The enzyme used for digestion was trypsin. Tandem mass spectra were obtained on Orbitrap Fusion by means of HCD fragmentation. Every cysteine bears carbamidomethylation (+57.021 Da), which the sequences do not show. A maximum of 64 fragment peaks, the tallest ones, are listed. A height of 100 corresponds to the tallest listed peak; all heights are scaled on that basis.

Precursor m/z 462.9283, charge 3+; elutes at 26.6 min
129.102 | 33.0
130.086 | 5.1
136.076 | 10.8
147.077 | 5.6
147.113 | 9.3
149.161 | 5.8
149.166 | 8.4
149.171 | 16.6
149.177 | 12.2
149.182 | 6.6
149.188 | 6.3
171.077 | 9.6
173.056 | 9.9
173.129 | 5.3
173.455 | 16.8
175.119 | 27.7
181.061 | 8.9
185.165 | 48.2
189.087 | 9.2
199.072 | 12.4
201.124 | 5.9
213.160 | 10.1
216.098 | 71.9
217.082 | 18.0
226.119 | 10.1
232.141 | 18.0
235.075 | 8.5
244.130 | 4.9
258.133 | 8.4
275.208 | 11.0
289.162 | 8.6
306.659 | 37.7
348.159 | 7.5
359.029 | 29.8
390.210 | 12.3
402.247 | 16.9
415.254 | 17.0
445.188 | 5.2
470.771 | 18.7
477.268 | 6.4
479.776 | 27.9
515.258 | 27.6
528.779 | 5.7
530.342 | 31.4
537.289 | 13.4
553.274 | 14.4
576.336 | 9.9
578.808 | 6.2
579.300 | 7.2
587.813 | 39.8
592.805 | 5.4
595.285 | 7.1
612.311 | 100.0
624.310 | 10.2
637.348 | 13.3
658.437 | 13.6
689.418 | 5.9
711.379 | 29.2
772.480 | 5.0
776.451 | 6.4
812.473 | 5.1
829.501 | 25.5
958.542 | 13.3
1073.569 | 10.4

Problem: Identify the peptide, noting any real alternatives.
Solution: IVTDEGNKKNIR (99%)

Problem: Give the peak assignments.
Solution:
175.119: y1
402.247: y3
530.342: y4
658.437: y5
772.480: y6
829.501: y7
415.254: y7^2
958.542: y8
479.776: y8^2
1073.569: y9
537.289: y9^2
587.813: y10^2
637.348: y11^2
213.160: b2
812.473: y7-17
470.771: y8-18^2
528.779: y9-17^2
578.808: y10-18^2
579.300: y10-17^2
185.165: a2
Probably mixed in: SQVPPEGGR, 2+, precursor 463.74. Ions: b2 216.098, y2 232.141, y3 289.162, y5 515.258, y6 612.311, y7 711.379